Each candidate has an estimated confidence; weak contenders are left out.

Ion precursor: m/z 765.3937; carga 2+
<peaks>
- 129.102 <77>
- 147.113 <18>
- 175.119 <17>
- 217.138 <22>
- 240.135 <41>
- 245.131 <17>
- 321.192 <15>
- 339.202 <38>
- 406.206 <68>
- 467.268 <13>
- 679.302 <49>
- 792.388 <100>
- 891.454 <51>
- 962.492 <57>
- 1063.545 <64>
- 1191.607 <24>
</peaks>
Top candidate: [-17.0265]-QKVQTAVLSADGSSR (0.90)
PTMs: cyclisation to pyroglutamate on the N-terminus; Theoretical neutral mass: 1528.7845 Da; Intensity explained: 80%; Neutral mass: 1528.773 Da
Peak assignments: 175.12 (y(1)) | 240.14 (b(2)) | 321.19 (b(3)-H2O) | 339.20 (b(3)) | 406.21 (y(4)) | 467.27 (b(4)) | 679.30 (y(7)) | 792.39 (y(8)) | 891.45 (y(9)) | 962.49 (y(10)) | 1063.55 (y(11)) | 1191.61 (y(12))

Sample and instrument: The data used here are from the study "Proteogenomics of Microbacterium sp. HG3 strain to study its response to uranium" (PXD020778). The sample was prepared from Microbacterium sp. Sample details: strain: HG3. Proteins were cut into peptides with trypsin. The instrument used was Q Exactive HF.